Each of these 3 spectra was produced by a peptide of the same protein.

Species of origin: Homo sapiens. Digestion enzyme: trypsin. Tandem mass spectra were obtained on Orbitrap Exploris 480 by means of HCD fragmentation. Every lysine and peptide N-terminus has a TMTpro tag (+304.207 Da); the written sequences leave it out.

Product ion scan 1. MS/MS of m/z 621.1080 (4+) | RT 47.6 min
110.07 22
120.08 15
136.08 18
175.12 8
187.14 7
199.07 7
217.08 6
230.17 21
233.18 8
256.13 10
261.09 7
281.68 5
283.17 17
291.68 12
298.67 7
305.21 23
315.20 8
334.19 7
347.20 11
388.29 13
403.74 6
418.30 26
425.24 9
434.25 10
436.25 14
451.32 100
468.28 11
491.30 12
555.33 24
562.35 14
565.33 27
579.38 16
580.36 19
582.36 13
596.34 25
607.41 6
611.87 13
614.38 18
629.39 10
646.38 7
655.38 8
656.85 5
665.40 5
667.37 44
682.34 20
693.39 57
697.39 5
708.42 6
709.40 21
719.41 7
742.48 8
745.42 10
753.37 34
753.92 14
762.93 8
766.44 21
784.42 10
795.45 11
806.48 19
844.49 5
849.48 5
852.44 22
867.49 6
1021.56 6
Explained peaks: [(136.08, "immonium Y"), (305.21, "intact tag"), (451.32, "y1"), (491.30, "b3^2"), (555.33, "b4^2"), (611.87, "b5^2"), (614.38, "y2"), (646.38, "b6-H2O^2"), (655.38, "b6^2"), (719.41, "b7^2"), (745.42, "y3"), (753.92, "b8-H2O^2"), (762.93, "b8^2"), (844.49, "y4")]
Top candidate: EKDQLSQSIVMYK
Confidence: 0.99

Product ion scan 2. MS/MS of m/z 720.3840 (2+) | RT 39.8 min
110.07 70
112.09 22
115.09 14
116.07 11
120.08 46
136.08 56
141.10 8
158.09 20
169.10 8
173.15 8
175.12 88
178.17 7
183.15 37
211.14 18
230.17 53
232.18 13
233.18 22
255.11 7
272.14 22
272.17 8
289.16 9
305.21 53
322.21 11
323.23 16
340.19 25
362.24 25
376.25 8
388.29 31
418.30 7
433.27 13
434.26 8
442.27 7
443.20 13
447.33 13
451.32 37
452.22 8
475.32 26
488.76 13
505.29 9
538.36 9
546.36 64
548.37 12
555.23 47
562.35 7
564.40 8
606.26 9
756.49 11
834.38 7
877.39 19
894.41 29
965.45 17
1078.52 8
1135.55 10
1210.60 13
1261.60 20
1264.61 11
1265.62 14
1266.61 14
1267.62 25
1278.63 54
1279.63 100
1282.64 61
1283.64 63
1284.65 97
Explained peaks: [(112.09, "immonium R-NH3"), (136.08, "immonium Y"), (158.09, "y1-NH3"), (175.12, "y1"), (272.14, "y2-NH3"), (289.16, "y2"), (305.21, "intact tag"), (340.19, "internal-PIE"), (362.24, "b1"), (443.20, "internal-PIEC"), (447.33, "a2"), (452.22, "y3"), (475.32, "b2"), (546.36, "b3"), (555.23, "y4"), (606.26, "internal-PIECY"), (756.49, "b5"), (877.39, "y7-NH3"), (894.41, "y7"), (965.45, "y8")]
Top candidate: GLAPIECYNR
Confidence: 0.99

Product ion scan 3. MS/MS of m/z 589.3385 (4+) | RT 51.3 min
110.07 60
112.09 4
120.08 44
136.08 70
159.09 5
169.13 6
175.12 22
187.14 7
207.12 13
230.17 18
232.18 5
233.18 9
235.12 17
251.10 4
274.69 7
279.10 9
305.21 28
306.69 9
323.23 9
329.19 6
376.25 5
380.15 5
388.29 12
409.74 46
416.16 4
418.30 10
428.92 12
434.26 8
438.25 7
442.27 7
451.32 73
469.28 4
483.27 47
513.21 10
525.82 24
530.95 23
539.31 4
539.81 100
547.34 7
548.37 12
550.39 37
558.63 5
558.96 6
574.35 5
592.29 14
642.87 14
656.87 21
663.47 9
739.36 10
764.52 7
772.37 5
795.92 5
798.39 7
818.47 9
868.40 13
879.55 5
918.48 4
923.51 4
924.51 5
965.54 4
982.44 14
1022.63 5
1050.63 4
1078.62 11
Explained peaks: [(110.07, "immonium H"), (112.09, "immonium R-NH3"), (120.08, "immonium F"), (136.08, "immonium Y"), (207.12, "internal-PH-CO"), (235.12, "internal-PH"), (251.10, "internal-YD-CO"), (279.10, "internal-YD"), (305.21, "intact tag"), (380.15, "internal-YDT"), (409.74, "b4^2"), (416.16, "internal-HYD"), (434.26, "b1"), (438.25, "b8^3"), (451.32, "y1"), (483.27, "b5^2"), (513.21, "internal-PHYD"), (530.95, "b10^3"), (539.81, "b6^2"), (550.39, "y2"), (656.87, "b8^2"), (663.47, "y3"), (764.52, "y4"), (795.92, "b10^2"), (818.47, "b4"), (879.55, "y5"), (965.54, "b5"), (1050.63, "a6"), (1078.62, "b6")]
Top candidate: ERIDFLPHYDTLVK
Confidence: 0.98

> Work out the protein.
Structural maintenance of chromosomes flexible hinge domain-containing protein 1 (SMCHD1, A6NHR9).